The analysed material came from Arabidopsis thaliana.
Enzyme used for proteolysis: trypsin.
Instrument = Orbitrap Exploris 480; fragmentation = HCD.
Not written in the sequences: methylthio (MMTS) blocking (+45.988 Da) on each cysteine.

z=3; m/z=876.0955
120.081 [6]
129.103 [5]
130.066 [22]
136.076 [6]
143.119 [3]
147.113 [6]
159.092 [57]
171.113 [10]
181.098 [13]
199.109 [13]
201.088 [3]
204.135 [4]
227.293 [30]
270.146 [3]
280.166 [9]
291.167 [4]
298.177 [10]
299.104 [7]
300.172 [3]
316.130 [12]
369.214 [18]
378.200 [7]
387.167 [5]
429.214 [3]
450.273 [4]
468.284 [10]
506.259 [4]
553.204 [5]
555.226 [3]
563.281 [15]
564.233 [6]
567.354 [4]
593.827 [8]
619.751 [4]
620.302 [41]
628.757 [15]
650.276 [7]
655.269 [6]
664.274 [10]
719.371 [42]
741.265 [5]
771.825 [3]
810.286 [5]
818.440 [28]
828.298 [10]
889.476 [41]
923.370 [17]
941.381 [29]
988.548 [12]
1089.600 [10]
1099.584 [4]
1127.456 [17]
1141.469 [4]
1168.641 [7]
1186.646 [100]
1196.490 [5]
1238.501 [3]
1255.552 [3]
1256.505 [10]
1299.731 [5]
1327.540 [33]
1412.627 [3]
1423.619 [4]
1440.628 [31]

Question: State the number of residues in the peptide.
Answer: 27 amino acid residues.

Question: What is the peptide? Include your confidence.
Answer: GDHGGEGMSLWEALPTVAVVGGQSSGK
Chance of being right: 90%
Other possibilities: none in contention

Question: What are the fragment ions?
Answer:
  1186.646 y13
  159.092 immonium W
  719.371 y8
  620.302 y7
  889.476 y10
  1327.540 b13
  1440.628 b14
  941.381 b10
  818.440 y9
  369.214 internal PTVA
  1127.456 b11
  923.370 b10-H2O
  563.281 y6
  628.757 b12^2
  181.098 internal PT-H2O
  199.109 internal PT
  316.130 internal WE
  988.548 y11
  171.113 internal VA
  468.284 internal PTVAV
  1089.600 y12
  1256.505 b12
  298.177 internal PTV
  664.274 b13^2
  828.298 b9
  280.166 internal PTV-H2O
  593.827 y13^2
  1168.641 y13-H2O
  378.200 y4
  564.233 b11^2
  655.269 b13-H2O^2
  147.113 y1
  387.167 internal WEA
  553.204 b6
  129.103 y1-H2O
  741.265 b8
  810.286 b9-H2O
  1299.731 y14
  619.751 b12-H2O^2
  204.135 y2
  506.259 y5
  567.354 internal PTVAVV
  291.167 y3
  300.172 internal LW
  201.088 internal EA
  1238.501 b12-H2O
  555.226 b11-H2O^2
  143.119 internal VA-CO
  1412.627 a14
  429.214 internal LWE